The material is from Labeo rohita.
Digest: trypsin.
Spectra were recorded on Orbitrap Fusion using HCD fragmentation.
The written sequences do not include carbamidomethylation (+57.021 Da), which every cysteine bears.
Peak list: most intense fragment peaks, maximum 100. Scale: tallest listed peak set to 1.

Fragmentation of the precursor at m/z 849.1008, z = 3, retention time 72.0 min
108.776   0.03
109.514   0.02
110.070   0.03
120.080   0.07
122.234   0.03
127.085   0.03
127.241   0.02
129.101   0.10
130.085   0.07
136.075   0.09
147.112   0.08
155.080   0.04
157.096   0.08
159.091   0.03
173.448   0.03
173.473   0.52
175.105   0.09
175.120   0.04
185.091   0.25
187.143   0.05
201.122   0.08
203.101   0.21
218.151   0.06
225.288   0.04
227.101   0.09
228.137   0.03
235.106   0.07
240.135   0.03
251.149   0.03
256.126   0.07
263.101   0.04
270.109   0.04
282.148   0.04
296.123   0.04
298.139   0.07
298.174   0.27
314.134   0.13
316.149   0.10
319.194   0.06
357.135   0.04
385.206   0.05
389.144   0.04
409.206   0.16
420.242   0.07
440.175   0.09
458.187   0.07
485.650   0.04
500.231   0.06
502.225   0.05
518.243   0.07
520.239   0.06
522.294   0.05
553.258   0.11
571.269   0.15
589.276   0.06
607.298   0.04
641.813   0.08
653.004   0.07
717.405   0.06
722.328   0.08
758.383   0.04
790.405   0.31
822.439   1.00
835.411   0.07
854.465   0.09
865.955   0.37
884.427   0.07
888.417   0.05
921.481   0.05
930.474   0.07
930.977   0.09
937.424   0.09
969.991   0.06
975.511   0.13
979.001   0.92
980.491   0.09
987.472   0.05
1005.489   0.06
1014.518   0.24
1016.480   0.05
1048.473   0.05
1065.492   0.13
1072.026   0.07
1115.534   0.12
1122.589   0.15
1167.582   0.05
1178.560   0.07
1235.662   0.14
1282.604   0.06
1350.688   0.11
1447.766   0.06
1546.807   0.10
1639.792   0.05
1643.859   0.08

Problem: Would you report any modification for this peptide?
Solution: No modifications to list.

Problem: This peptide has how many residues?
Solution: The peptide is 24 residues long.

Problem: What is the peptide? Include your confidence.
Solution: TTLSDAPESPPVDIFGKPCITTAK
Est. probability: 99%

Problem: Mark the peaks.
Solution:
- 147.11: y1
- 218.15: y2
- 319.19: y3
- 420.24: y4
- 790.41: y7
- 975.51: y9
- 1122.59: y10
- 1235.66: y11
- 1350.69: y12
- 1546.81: y14
- 1643.86: y15
- 822.44: y15++
- 865.96: y16++
- 930.47: y17++
- 979.00: y18++
- 1014.52: y19++
- 1072.03: y20++
- 1115.53: y21++
- 203.10: b2
- 518.24: b5
- 589.28: b6
- 129.10: y1-H2O
- 130.09: y1-NH3
- 201.12: y2-NH3
- 921.48: y17-H2O++
- 969.99: y18-H2O++
- 185.09: b2-H2O
- 298.17: b3-H2O
- 385.21: b4-H2O
- 500.23: b5-H2O
- 571.27: b6-H2O
- 175.11: a2
- 227.10: internal-PE
- 296.12: internal-PES-H2O
- 298.14: internal-APE
- 314.13: internal-PES
- 316.15: internal-LSD
- 409.21: internal-PPVD
- 120.08: F immonium
- 930.98: y17++ iso1

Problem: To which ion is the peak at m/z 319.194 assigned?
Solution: Ion y3 is the peak at m/z 319.194: the last 3 residues (TAK), charge 1+.